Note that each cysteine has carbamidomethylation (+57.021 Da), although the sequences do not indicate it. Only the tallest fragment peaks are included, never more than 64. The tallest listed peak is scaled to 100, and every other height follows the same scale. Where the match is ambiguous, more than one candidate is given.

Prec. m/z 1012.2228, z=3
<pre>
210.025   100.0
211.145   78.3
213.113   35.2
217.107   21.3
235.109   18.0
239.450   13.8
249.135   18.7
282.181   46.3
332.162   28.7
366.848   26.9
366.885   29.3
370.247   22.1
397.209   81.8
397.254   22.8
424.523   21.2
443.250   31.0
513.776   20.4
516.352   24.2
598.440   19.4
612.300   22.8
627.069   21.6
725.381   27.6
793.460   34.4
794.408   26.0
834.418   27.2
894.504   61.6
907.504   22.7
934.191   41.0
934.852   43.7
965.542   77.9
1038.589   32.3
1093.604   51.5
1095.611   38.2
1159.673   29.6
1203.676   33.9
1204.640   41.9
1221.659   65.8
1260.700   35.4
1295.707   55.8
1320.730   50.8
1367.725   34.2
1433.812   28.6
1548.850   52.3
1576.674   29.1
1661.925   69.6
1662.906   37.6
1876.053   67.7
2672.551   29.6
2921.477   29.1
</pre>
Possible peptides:
* AYPLADSQLSITILDLVQQATNYKQLK (99%)
PTMs: none | Chemical formula: C137H224N34O43 | Calculated monoisotopic mass: 3033.6387 Da | Intensity explained: 58% | Bond coverage: 15 of 26 | Measured neutral mass: 3033.647 Da | Order taken from the database: A1-Y2, A5-L9, S10-I11, T12-I13, N22-Y23, K24-K27
Annotated peaks:
211.145  int. PL
235.109  b(2)
282.181  int. PLA
332.162  b(3)
370.247  y(3)-H2O
397.209  int. PLAD
443.250  int. TILD
516.352  y(4)
612.300  int. PLADSQ
793.460  y(6)
894.504  y(7)
934.191  y(25)+++
965.542  y(8)
1038.589  y(18)++
1093.604  y(9)
1204.640  y(10)-NH3
1221.659  y(10)
1295.707  y(23)++
1320.730  y(11)
1433.812  y(12)
1548.850  y(13)
1661.925  y(14)
1876.053  y(16)

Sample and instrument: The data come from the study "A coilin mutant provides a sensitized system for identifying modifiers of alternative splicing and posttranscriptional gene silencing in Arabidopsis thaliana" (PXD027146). Sample: Arabidopsis thaliana. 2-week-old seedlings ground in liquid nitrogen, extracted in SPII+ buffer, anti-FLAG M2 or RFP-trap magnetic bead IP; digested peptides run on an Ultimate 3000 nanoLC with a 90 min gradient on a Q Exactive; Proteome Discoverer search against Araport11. Recorded for this sample: strain: Col-0; material: seedlings; time: 2 weeks old. Peptides were produced with trypsin as the protease. Instrument = Q Exactive; fragmentation = HCD.